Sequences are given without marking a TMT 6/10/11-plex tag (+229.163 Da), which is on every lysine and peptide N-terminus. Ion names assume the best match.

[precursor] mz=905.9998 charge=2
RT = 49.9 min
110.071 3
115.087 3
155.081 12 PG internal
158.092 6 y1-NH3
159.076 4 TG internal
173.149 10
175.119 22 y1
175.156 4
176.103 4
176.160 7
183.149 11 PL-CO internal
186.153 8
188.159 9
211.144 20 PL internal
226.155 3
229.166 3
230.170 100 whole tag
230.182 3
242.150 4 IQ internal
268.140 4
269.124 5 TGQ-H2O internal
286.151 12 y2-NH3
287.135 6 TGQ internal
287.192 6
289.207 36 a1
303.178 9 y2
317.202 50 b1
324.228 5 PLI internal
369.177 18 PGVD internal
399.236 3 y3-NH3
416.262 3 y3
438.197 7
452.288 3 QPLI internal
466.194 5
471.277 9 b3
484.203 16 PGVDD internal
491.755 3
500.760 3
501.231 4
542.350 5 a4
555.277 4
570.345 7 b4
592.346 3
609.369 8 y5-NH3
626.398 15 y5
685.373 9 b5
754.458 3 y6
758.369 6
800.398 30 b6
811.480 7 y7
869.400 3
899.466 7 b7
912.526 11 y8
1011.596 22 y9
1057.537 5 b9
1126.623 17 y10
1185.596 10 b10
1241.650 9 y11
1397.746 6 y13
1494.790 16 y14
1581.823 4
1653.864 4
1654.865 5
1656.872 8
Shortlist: {"SPGVDDVTGQPLIQR": "99%"}
Modified residues: only the fixed ones; Calculated monoisotopic mass: 1809.9788 Da; Protein's organism: Pisum sativum; Neutral mass: 1809.985 Da; Order not fixed by the main ion series: P11-L12

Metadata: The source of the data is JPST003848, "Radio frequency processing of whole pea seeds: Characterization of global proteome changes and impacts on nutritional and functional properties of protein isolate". The material is from Lathyrus oleraceus subsp. oleraceus. Conditions of this sample: material: seed protein isolate. The digest was prepared with trypsin. Fragmentation: HCD; instrument: Q Exactive.